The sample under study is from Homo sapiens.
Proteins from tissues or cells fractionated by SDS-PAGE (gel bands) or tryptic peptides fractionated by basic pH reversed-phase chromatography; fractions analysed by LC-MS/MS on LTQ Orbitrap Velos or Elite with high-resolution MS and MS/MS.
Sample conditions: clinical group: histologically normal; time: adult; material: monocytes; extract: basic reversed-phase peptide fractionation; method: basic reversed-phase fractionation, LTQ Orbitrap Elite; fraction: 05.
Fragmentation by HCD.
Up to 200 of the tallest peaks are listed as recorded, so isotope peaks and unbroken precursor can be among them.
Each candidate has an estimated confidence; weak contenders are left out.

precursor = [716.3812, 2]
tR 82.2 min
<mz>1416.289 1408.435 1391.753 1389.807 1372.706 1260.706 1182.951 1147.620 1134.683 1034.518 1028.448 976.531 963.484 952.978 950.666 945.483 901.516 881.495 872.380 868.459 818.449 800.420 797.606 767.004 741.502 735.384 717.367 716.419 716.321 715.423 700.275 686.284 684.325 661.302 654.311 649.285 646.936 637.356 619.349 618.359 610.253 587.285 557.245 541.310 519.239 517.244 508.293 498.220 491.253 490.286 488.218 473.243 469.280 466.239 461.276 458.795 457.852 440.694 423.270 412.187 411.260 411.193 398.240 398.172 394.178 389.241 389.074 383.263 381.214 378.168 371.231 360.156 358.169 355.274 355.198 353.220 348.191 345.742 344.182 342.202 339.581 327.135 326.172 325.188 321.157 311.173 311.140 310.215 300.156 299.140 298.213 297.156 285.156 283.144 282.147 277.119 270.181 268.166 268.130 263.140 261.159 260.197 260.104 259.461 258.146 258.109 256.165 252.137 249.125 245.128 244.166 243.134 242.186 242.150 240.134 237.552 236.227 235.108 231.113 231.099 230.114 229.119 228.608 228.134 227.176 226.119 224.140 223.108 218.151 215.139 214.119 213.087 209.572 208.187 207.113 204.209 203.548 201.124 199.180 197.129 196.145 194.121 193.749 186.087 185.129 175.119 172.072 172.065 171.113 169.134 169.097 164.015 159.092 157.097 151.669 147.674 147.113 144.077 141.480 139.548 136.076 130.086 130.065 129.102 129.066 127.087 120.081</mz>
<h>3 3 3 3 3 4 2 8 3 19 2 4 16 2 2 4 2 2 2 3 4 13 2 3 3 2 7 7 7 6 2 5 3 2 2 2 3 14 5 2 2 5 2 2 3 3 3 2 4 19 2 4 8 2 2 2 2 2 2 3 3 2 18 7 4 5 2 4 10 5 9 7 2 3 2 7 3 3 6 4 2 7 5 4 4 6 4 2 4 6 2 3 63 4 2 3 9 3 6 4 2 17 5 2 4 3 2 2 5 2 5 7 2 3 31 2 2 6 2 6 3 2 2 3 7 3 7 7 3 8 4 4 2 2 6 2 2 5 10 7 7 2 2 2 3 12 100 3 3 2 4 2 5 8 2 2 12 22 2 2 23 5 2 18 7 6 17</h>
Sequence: [Carbamyl]-QLLAYYFTELK [very high, 99%]
PTMs: carbamylation on the N-terminus | Formula: C69H102N14O19 | Theoretical neutral mass: 1430.7446 Da | Error: +2.3 ppm | Matched intensity: 57% | Cleavages seen: 10 of 10 | From protein: Hexokinase-1 (HK1, P19367) | Location: 5-15 | Observed mass: 1430.748 Da | Order not fixed by the main ion series: none
Annotated peaks:
120.081 → Imm-F
129.102 → y1-18
130.086 → y1-17
136.076 → Imm-Y
144.077 → a1
147.113 → y1
172.072 → b1
185.129 → internal-LA
199.180 → internal-LL-28
207.113 → internal-AY-28
213.087 → internal-TE-18
215.139 → internal-EL-28
227.176 → internal-LL
231.099 → internal-TE
231.113 → internal-FT-18
235.108 → internal-AY
242.186 → y2-18
243.134 → internal-EL
249.125 → internal-FT
260.197 → y2
268.130 → b2-17
283.144 → internal-YF-28
285.156 → b2
298.213 → internal-LLA
299.140 → internal-YY-28
311.140 → internal-YF
326.172 → internal-TEL-18
327.135 → internal-YY
344.182 → internal-TEL
348.191 → internal-LAY
360.156 → internal-FTE-18
371.231 → y3-18
378.168 → internal-FTE
381.214 → b3-17
389.241 → y3
394.178 → internal-YFT-18
398.172 → internal-AYY
398.240 → b3
412.187 → internal-YFT
461.276 → internal-LLAY
469.280 → b4
473.243 → y7-18^2
490.286 → y4
491.253 → internal-FTEL
619.349 → y5-18
637.356 → y5
800.420 → y6
963.484 → y7
1034.518 → y8